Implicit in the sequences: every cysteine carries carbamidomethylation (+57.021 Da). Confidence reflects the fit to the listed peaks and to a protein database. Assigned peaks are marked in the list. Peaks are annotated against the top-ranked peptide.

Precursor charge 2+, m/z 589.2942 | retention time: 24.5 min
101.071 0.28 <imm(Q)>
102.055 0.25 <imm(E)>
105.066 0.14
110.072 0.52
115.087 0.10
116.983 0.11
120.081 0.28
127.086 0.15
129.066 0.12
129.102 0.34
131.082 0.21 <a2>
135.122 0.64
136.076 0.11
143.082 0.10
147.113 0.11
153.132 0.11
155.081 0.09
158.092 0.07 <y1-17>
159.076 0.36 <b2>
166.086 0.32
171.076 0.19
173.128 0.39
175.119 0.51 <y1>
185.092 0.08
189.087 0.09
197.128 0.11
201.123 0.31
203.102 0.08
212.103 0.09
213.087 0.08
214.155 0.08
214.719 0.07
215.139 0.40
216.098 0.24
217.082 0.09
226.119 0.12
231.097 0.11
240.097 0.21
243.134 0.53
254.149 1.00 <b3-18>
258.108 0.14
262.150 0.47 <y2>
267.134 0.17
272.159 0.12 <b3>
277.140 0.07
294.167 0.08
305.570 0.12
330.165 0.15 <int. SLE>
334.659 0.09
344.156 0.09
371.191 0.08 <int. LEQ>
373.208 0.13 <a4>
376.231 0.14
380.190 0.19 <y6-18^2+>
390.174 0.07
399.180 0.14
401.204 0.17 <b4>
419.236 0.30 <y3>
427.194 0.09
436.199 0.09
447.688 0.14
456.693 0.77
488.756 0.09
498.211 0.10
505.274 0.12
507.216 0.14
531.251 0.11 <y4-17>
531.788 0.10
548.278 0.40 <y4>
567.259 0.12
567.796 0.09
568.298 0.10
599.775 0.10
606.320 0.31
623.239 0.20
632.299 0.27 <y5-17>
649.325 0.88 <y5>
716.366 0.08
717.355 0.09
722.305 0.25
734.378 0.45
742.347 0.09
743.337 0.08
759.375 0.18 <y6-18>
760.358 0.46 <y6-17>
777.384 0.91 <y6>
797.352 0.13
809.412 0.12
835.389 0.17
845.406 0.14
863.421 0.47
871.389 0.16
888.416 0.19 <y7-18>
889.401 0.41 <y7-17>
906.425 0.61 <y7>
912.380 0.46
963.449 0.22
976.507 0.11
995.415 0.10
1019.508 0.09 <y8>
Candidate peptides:
  ASLEQTER(+0.98)SR (confidence 0.90)
Formula: C46H80N16O20
Monoisotopic mass: 1176.5735 Da
Mass error: +0.3 ppm
Matched intensity: 40%
Cleavages seen: 8 of 9
From protein: Myosin-4 (Myh4, Q5SX39)
Position in protein: 1694-1703
Protein's organism: Mus musculus
Precursor neutral mass: 1176.574 Da

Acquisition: The sample under study is from Mus musculus. Digestion: trypsin. Fragmentation method: HCD.